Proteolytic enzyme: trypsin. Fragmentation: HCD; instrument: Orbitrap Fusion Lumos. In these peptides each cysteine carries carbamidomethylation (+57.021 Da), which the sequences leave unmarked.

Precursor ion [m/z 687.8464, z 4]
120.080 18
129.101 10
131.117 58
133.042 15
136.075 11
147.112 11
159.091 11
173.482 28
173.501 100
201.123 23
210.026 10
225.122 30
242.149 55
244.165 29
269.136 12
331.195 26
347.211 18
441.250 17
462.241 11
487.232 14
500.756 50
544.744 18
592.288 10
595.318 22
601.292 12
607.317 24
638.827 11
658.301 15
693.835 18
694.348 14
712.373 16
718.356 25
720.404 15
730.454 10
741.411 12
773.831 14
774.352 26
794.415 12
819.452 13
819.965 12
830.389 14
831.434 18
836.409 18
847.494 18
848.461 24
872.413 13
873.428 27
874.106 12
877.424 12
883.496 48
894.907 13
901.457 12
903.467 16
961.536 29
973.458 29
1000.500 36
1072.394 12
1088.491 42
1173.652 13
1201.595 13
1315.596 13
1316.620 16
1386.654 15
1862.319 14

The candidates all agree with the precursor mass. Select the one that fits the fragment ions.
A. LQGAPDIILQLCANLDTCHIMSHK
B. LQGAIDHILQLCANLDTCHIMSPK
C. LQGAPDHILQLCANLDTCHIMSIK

LQGAIDHILQLCANLDTCHIMSPK, option B. Matched b and y ions per candidate: 3 for A, 21 for B and 5 for C.

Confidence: 99%
Annotated peaks:
129.10 y1-18
133.04 imm C(cam)
147.11 y1
225.12 b2-17
242.15 b2
244.17 y2
331.20 y3
462.24 y4
487.23 y8(2+)
544.74 y9(2+)
592.29 y10-18(2+)
601.29 y10(2+)
658.30 y11(2+)
693.84 y12(2+)
712.37 y6
718.36 b7-17
773.83 y13(2+)
830.39 y14(2+)
831.43 b8-17
836.41 y22(3+)
848.46 b8
872.41 y7
961.54 b9
973.46 y8
1088.49 y9
1315.60 y11
1386.65 y12